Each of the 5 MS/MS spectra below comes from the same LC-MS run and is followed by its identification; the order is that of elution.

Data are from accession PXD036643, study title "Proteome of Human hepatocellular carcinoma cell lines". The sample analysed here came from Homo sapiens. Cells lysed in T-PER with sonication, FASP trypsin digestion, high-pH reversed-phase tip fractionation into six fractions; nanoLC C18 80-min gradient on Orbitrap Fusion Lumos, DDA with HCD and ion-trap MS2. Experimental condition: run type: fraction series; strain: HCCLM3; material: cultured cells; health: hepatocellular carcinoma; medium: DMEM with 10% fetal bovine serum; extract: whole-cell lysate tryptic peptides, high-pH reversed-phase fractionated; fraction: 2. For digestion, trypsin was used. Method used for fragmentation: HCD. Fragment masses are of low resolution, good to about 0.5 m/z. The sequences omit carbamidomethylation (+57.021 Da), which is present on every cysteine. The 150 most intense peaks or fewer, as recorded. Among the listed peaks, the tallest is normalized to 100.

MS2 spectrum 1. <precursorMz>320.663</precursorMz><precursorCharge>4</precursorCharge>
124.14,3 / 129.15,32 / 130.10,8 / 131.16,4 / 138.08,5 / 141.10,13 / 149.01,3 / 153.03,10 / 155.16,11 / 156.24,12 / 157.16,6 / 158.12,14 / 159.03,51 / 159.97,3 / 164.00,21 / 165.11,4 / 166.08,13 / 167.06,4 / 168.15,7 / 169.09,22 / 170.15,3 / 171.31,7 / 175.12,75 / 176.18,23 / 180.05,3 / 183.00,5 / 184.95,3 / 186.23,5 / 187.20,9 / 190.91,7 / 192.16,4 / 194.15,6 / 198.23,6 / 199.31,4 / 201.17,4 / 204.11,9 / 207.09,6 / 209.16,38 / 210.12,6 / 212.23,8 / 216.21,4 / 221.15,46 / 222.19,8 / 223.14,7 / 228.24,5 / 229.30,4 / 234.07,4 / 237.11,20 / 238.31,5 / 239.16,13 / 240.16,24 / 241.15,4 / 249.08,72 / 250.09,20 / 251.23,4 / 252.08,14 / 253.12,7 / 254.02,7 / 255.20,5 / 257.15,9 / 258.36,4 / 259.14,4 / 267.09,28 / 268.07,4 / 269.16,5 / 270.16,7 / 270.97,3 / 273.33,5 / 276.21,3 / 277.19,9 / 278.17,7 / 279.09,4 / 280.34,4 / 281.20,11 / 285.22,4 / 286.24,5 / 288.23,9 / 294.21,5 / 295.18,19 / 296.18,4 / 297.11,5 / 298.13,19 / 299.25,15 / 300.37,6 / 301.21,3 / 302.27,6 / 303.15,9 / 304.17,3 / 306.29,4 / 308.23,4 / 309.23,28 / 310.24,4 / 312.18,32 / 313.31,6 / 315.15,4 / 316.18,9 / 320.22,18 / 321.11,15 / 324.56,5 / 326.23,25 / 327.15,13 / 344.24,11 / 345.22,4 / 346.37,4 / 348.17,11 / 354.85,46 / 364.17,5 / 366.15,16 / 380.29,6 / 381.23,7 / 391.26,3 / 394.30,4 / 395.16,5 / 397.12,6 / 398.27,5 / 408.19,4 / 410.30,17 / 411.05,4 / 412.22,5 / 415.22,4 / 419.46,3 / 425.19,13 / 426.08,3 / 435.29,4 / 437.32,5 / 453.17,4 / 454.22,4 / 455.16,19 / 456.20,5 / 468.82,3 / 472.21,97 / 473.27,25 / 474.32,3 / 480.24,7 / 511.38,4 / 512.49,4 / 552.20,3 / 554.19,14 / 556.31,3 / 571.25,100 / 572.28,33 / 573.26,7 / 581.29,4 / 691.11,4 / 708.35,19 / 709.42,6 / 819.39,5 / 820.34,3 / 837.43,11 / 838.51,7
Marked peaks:
y1 175.12
y2 312.18
y3 472.21
y4 571.25
y5 708.35
y5^2 354.85
y6 837.43
b3 257.15
b3^2 129.15
b4 344.24
y2-NH3 295.18
y3-NH3 455.16
b2-NH3 169.09
b3-H2O 239.16
b3-NH3 240.16
b4-H2O 326.23
a2 or y1-NH3 158.12
y3-NH3 iso1 456.20
y3 iso1 473.27
y6 iso1 838.51
Hits:
- KGASVEHVCHR	99%

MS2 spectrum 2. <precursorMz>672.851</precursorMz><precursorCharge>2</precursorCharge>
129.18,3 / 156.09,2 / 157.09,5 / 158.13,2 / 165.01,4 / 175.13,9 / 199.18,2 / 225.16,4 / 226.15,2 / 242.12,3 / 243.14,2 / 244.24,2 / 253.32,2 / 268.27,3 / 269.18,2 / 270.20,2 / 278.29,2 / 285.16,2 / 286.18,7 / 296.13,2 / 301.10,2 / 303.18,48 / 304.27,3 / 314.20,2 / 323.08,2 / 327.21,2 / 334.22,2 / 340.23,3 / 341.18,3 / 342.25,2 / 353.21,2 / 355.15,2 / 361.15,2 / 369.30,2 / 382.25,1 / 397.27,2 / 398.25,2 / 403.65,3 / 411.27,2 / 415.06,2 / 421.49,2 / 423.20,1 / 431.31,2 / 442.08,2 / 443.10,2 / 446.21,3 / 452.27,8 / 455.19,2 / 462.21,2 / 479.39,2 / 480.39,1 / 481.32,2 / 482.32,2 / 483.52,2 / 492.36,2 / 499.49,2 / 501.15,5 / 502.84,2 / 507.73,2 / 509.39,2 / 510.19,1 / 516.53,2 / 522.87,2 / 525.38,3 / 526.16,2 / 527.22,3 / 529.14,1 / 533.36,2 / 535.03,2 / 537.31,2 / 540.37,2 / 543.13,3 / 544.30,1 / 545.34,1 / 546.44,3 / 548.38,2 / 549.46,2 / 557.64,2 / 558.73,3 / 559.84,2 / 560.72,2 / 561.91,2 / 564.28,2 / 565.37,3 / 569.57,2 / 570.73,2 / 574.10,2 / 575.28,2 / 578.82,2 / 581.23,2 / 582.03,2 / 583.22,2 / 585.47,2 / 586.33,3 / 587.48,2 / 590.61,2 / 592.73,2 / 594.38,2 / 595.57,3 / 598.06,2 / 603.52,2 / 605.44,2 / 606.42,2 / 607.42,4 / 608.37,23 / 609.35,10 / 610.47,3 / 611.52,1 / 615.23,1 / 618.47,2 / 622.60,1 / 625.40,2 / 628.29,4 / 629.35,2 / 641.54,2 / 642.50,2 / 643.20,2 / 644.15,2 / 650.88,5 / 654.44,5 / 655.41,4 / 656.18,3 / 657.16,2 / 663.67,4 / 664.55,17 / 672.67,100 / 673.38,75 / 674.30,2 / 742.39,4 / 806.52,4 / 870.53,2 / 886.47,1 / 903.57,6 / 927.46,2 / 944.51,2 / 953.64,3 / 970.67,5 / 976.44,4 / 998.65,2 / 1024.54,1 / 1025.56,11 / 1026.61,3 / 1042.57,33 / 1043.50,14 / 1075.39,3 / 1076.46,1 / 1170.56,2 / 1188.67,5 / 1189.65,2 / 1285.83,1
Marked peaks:
y1 175.13
y2 303.18
y9 976.44
y11 1188.67
b2 270.20
b3 369.30
b6 628.29
b7 742.39
b8 870.53
b9 927.46
b10 1042.57
y1-H2O 157.09
y2-H2O 285.16
y2-NH3 286.18
b5-H2O 509.39
b10-H2O 1024.54
b10-NH3 1025.56
a1 129.18
a4 398.25
p-H2O^2 663.67
b6 iso1 629.35
b10-NH3 iso1 1026.61
b10 iso1 1043.50
y11 iso1 1189.65
Hits:
- RLVGTTNQGDQR	99%

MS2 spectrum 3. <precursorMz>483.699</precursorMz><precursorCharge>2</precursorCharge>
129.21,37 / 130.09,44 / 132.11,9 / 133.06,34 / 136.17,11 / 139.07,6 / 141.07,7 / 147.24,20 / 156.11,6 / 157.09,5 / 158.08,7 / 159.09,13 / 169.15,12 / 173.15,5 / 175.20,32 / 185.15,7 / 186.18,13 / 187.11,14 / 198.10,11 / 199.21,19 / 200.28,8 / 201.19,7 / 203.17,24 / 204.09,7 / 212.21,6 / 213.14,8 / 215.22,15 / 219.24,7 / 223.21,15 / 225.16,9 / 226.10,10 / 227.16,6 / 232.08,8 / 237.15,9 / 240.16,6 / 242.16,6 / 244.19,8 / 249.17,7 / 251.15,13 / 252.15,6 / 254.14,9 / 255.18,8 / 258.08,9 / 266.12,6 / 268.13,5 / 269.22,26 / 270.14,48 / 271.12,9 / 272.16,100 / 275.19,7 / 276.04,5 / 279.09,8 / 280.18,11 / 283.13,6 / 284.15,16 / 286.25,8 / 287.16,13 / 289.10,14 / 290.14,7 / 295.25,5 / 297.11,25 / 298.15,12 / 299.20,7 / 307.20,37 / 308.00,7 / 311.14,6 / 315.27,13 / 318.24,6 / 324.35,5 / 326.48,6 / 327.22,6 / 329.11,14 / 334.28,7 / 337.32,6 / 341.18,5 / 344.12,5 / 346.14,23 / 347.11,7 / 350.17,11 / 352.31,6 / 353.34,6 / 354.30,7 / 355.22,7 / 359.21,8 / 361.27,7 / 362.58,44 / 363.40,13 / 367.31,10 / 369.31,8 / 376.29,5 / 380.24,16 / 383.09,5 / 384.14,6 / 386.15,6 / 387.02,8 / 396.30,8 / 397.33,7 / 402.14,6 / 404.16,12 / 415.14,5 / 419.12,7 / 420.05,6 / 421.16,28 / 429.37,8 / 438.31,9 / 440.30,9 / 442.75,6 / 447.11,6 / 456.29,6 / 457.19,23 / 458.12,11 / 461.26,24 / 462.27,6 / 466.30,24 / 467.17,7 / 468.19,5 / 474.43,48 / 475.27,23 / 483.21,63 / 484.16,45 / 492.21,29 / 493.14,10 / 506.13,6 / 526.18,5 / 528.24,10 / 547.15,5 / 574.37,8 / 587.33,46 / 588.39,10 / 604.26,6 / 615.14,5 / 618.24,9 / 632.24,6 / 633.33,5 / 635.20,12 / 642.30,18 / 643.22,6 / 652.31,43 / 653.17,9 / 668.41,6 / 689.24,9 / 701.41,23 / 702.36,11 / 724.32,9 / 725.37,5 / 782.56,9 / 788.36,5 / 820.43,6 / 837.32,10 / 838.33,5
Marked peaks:
y1 147.24
y2 307.20
y3 421.16
y4 492.21
y5 652.31
b2 315.27
y1-H2O 129.21
y2-H2O 289.10
b2-H2O 297.11
b3-H2O 457.19
b4-H2O 528.24
b5-H2O 642.30
a2 287.16
p-H2O^2 474.43
immonium W 159.09
y4 iso1 493.14
y5 iso1 653.17
Hits:
- QWCANCK	99%

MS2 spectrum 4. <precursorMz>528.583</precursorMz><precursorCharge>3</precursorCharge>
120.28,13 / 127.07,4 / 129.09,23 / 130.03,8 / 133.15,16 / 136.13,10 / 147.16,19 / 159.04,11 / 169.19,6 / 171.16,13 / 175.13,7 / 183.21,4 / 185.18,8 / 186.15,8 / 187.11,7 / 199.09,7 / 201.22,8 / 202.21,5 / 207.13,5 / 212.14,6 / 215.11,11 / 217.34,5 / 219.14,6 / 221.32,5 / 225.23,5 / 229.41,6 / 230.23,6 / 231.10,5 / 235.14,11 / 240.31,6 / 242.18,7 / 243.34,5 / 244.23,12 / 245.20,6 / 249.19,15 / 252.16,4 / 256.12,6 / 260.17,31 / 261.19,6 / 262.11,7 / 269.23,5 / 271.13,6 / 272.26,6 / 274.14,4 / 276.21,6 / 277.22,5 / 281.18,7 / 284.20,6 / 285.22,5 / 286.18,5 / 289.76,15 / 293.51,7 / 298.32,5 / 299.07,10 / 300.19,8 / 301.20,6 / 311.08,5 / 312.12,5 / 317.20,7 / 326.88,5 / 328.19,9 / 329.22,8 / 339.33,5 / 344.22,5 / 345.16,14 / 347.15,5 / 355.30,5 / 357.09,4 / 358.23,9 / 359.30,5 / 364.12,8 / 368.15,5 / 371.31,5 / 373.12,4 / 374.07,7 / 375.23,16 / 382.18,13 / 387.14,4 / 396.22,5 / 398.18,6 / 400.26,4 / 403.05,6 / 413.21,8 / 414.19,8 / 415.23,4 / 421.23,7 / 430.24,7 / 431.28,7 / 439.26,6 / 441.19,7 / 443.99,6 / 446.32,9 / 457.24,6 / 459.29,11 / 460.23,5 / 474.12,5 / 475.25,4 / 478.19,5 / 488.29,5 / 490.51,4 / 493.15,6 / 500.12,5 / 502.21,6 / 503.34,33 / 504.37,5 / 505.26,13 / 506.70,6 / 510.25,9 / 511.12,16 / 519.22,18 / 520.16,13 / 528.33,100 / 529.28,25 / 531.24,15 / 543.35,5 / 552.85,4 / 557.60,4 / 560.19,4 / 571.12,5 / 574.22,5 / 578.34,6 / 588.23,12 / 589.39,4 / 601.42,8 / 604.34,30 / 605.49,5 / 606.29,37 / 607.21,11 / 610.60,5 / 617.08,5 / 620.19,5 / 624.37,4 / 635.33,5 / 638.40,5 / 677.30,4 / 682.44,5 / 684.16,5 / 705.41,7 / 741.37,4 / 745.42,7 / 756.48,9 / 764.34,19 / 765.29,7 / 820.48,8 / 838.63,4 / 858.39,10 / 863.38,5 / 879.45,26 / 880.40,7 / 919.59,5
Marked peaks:
y1 147.16
y2 260.17
y3 375.23
y4 446.32
y5 503.34
y6 604.34
y7 764.34
y8 879.45
b5 459.29
b6 606.29
b7 705.41
b8 820.48
y1-H2O 129.09
b5-H2O 441.19
a3 215.11
b4 or y3-NH3 358.23
immonium F 120.28
y5 iso1 504.37
y6 iso1 605.49
b6 iso1 607.21
y7 iso1 765.29
y8 iso1 880.40
Hits:
- GKGDTFVDCTGADIK	99%

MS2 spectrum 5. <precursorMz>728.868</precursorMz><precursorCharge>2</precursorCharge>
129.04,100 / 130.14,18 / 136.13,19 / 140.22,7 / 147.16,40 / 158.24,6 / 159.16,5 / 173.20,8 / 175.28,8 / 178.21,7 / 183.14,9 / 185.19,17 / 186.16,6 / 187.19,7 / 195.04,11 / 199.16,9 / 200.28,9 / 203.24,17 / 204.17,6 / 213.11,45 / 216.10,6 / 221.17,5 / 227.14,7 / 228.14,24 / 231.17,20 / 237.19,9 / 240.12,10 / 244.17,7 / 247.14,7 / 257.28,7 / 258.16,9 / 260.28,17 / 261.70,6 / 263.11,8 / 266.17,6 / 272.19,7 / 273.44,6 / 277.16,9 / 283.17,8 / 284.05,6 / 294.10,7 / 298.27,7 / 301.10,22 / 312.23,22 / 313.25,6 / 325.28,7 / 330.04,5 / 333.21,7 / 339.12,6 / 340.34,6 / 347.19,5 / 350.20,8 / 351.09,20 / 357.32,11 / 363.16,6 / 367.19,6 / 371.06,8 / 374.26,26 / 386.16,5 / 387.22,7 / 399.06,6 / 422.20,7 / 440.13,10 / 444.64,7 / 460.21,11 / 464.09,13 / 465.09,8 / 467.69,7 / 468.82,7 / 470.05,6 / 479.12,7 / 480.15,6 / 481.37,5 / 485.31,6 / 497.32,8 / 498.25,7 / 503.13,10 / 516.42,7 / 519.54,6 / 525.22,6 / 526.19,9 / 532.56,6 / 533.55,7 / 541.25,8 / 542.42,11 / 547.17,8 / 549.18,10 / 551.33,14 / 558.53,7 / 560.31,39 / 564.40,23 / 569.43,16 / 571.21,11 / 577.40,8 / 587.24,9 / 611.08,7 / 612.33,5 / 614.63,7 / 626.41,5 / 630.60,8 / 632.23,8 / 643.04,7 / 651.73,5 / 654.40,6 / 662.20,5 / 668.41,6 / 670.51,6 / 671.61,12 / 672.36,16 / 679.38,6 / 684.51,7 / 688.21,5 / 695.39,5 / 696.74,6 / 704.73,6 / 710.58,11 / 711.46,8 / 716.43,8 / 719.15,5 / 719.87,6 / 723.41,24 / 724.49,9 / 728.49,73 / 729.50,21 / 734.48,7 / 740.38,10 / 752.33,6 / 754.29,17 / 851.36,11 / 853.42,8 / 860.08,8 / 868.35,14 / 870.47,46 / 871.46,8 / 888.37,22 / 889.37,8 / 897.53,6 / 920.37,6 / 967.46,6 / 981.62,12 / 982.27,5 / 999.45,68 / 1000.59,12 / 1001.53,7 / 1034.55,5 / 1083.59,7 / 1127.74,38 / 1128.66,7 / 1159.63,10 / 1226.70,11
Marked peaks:
y1 147.16
y2 260.28
y3 374.26
y5 560.31
y6 723.41
y7 870.47
y8 999.45
y9 1127.74
y9^2 564.40
y10 1226.70
b2 231.17
b5 587.24
b6 734.48
b7 897.53
b9 1083.59
y1-H2O 129.04
y4-H2O 485.31
y7-NH3 853.42
b2-H2O 213.11
b3-H2O 312.23
b6-H2O 716.43
b9^2 or y5-H2O 542.42
immonium Y 136.13
y6 iso1 724.49
y7 iso1 871.46
y8 iso1 1000.59
y9 iso1 1128.66
Hits:
- ETVKEFYGENIK	99%